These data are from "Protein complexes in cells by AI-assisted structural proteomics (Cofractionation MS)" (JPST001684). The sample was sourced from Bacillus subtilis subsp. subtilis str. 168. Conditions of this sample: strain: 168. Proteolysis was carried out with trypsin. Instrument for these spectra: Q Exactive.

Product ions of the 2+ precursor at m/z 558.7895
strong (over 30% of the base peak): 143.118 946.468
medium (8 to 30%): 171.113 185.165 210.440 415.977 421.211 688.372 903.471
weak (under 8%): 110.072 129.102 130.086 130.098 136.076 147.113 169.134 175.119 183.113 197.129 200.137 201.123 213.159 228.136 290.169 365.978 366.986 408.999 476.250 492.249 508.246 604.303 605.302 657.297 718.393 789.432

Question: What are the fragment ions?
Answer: {"y1": 147.113, "y2": 290.169, "y3": 421.211, "y4": 492.249, "y6": 688.372, "y10": 946.468, "b2": 171.113, "b3": 228.136, "y1-H2O": 129.102, "y1-NH3": 130.086, "b7-H2O": 508.246, "a2": 143.118, "a3": 200.137, "PV-CO internal": 169.134, "PV internal": 197.129}

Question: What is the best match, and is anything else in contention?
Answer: AVGGGSPVAME(+14.02)K [90%]

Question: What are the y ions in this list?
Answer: y1, y2, y3, y4, y6 and y10.

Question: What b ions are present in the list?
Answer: b2 and b3.

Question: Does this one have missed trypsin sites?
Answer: The peptide contains none.

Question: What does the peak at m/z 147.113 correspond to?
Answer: Peak at m/z 147.113, assigned y1: the last residue (K), charge 1+.